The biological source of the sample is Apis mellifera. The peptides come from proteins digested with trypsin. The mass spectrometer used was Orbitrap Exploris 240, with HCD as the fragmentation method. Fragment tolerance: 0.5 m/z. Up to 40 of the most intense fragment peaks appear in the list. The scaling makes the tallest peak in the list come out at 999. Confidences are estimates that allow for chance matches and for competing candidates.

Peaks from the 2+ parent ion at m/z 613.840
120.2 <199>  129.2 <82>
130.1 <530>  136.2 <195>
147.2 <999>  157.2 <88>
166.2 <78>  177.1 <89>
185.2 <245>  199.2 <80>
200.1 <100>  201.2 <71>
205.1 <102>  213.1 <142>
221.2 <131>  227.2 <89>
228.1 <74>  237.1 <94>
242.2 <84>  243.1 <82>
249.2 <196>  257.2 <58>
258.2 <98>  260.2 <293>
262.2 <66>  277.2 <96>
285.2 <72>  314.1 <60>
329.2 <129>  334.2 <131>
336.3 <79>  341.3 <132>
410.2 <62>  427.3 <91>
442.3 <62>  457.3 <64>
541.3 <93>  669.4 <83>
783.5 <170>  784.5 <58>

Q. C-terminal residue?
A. Glutamine, i.e. Q.

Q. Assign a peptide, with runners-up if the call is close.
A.
1. VIQEAQNIAIQ (confidence 99%)

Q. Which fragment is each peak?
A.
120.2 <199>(unknown)  129.2 <82>(y1-H2O)
130.1 <530>(y1-NH3)  136.2 <195>(unknown)
147.2 <999>(y1)  157.2 <88>(unknown)
166.2 <78>(unknown)  177.1 <89>(unknown)
185.2 <245>(a2)  199.2 <80>(unknown)
200.1 <100>(unknown)  201.2 <71>(unknown)
205.1 <102>(unknown)  213.1 <142>(b2)
221.2 <131>(unknown)  227.2 <89>(unknown)
228.1 <74>(unknown)  237.1 <94>(unknown)
242.2 <84>(y2-H2O)  243.1 <82>(unknown)
249.2 <196>(unknown)  257.2 <58>(unknown)
258.2 <98>(unknown)  260.2 <293>(y2)
262.2 <66>(unknown)  277.2 <96>(unknown)
285.2 <72>(unknown)  314.1 <60>(unknown)
329.2 <129>(unknown)  334.2 <131>(unknown)
336.3 <79>(unknown)  341.3 <132>(b3)
410.2 <62>(unknown)  427.3 <91>(y4-NH3)
442.3 <62>(a4)  457.3 <64>(unknown)
541.3 <93>(b5)  669.4 <83>(b6)
783.5 <170>(b7)  784.5 <58>(b7 13C)

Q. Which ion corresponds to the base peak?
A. The signal at m/z 147.2 corresponds to y1, namely the last residue (Q), charge 1+.